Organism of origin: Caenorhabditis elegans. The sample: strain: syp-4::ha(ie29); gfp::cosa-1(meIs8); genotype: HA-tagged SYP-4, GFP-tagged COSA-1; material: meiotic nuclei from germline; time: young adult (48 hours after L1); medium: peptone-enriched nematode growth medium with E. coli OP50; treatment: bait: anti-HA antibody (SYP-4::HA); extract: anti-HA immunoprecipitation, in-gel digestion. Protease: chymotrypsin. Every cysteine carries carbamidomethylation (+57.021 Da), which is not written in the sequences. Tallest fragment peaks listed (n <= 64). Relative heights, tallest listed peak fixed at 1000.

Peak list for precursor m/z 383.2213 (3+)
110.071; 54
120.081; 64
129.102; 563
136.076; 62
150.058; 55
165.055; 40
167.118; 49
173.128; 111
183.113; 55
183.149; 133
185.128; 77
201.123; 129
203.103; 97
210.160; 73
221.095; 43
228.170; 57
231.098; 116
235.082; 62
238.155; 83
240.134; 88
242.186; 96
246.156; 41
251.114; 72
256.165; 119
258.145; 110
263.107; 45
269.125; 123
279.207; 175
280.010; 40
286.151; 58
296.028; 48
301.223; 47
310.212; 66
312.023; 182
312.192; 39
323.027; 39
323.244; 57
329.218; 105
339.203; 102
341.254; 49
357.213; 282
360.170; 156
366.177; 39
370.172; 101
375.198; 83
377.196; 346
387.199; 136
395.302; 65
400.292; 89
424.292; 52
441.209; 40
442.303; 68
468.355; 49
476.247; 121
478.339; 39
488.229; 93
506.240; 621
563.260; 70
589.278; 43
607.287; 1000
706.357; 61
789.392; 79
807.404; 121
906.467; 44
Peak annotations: y1 at 150.06 | internal VT-CO at 173.13 | internal VT-H2O at 183.11 | internal VT at 201.12 | internal TE-CO at 203.10 | y2 at 221.10 | internal KV at 228.17 | internal TE at 231.10 | b2 at 242.19 | internal ER at 286.15 | b3-H2O at 323.24 | internal KVT at 329.22 | b3 at 341.25 | y3-NH3 at 360.17 | y3 at 377.20 | internal TER at 387.20 | b4-H2O at 424.29 | b4 at 442.30 | y4-H2O at 488.23 | y4 at 506.24 | y5-H2O at 589.28 | y5 at 607.29 | y6 at 706.36 | y7-H2O at 789.39 | y7 at 807.40 | y8 at 906.47
Peptide: IKVTVTERAM (prob. 0.99)
Modified residues: none | Molecular formula: C49H90N14O15S | Monoisotopic mass: 1146.6431 Da | Matched intensity: 52% | Protein match: Large ribosomal subunit protein bL28m (mrpl-28, O76606) | Residues: 151-160 | Observed mass: 1146.642 Da | Specificity: one end was not made by the enzyme | Stretches of unproven order: I1-K2